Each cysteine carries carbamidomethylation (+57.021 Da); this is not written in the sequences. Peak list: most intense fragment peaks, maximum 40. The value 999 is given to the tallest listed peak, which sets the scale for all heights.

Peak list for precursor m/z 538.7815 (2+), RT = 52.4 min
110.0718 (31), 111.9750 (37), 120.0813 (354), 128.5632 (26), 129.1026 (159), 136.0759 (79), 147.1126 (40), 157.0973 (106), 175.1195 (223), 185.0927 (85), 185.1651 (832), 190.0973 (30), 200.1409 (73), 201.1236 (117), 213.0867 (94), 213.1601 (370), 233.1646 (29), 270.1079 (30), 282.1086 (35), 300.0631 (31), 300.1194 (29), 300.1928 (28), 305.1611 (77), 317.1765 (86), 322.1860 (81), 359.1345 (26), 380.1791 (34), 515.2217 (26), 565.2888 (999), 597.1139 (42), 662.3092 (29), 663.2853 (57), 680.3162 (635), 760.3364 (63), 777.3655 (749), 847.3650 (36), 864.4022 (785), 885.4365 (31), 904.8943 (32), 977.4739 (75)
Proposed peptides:
- VLSPDGWFR (99%)
Elemental formula: C51H73N13O13
Precursor error: +3.1 ppm
Bonds covered: 6 of 8
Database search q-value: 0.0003
Residues whose order the peaks leave open: V1-L2, G6-W7
Fragment ions: F immonium at 120.0813, int. SP-CO at 157.0973, y1 at 175.1195, int. SP at 185.0927, a2 at 185.1651, int. LS at 201.1236, int. PD at 213.0867, b2 at 213.1601, int. PDG at 270.1079, int. SPD-H2O at 282.1086, int. SPD at 300.1194, b3 at 300.1928, y2-NH3 at 305.1611, y2 at 322.1860, int. DGW at 359.1345, y6-H2O^2 at 380.1791, y4 at 565.2888, y5-H2O at 662.3092, y5-NH3 at 663.2853, y5 at 680.3162, y6-NH3 at 760.3364, y6 at 777.3655, y7 at 864.4022

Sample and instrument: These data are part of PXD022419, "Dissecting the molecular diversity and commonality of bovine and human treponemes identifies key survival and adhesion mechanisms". Recorded for this sample: organism: Treponema pedis; material: cell pellet. The peptides result from digestion with trypsin. The instrument used was Q Exactive.